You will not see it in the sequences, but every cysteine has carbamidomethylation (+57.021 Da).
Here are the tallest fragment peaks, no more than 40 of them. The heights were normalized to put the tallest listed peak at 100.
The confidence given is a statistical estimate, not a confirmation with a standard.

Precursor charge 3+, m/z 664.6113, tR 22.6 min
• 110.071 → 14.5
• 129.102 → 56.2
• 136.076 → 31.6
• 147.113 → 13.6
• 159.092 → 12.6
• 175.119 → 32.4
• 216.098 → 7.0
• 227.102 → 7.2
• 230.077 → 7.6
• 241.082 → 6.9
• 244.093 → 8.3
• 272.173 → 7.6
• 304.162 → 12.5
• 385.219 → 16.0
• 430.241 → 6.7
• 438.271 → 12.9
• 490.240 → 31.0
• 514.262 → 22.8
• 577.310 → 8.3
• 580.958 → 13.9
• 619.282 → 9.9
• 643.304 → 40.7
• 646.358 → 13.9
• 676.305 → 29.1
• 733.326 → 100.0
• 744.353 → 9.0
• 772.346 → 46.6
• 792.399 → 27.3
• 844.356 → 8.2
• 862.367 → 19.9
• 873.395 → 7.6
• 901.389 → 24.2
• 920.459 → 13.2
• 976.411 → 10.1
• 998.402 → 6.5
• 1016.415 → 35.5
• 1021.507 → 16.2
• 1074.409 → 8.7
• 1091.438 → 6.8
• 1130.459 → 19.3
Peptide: RLDEEEEDNEGGEWER - 99%
PTMs: none | Molecular formula: C80H118N24O36 | Theoretical neutral mass: 1990.8141 Da | Error: -1.0 ppm | Matched intensity: 68% | Backbone bonds with an ion: 13 of 15 | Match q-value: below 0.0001 | Protein: Eukaryotic translation initiation factor 3 subunit C (EIF3C, Q99613) | Position in protein: 288-303
Marked peaks: y1 = 175.12 | y2 = 304.16 | y3 = 490.24 | y4 = 619.28 | y5 = 676.31 | y6 = 733.33 | y7 = 862.37 | y8 = 976.41 | y9 = 1091.44 | b3 = 385.22 | b4 = 514.26 | b5 = 643.30 | b6 = 772.35 | b7 = 901.39 | b8 = 1016.42 | b9 = 1130.46 | y7-H2O = 844.36 | y9-NH3 = 1074.41 | b8-H2O = 998.40 | a6 = 744.35 | a7 = 873.40 | internal-NE-CO = 216.10 | internal-DN = 230.08 | internal-NE = 244.09 | imm(W) = 159.09

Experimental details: The material is from Homo sapiens. Digestion of the proteins employed trypsin. Fragmentation = HCD.